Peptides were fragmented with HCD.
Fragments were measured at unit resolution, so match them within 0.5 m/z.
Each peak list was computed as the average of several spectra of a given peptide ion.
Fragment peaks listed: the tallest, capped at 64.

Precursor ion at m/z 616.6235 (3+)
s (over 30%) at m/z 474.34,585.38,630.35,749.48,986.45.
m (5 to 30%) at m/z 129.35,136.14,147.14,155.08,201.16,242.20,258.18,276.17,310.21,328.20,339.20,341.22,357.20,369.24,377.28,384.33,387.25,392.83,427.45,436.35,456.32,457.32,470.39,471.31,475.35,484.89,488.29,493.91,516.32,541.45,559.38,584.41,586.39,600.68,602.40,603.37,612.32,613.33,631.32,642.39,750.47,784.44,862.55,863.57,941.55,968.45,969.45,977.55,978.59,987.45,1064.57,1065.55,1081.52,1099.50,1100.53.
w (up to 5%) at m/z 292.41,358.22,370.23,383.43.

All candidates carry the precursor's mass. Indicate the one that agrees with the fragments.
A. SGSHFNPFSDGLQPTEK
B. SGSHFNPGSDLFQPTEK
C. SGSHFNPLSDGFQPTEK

Candidate B. Matched b and y ions: 10 for A, 19 for B and 11 for C.

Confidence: 0.99
Fragment matches: y1 (147.14), y2-H2O (258.18), y2 (276.17), a4 (341.22), b4 (369.24), y3 (377.28), b8++ (392.83), b9-H2O++ (427.45), b9++ (436.35), y4-H2O (456.32), y4 (474.34), y4 isotope (475.35), b10-H2O++ (484.89), a5 (488.29), b10++ (493.91), b5 (516.32), b11-H2O++ (541.45), y5-H2O (584.41), y5-NH3 (585.38), y5-NH3 isotope (586.39), y5 (602.40), y5 isotope (603.37), b6-H2O (612.32), b6-NH3 (613.33), b6 (630.35), b6 isotope (631.32), y6 (749.48), y6 isotope (750.47), b8 (784.44), y7 (862.55), y7 isotope (863.57), b10-H2O (968.45), y8 (977.55), y8 isotope (978.59), b10 (986.45), b10 isotope (987.45), y9 (1064.57), y9 isotope (1065.55), b11-H2O (1081.52), b11 (1099.50), b11 isotope (1100.53)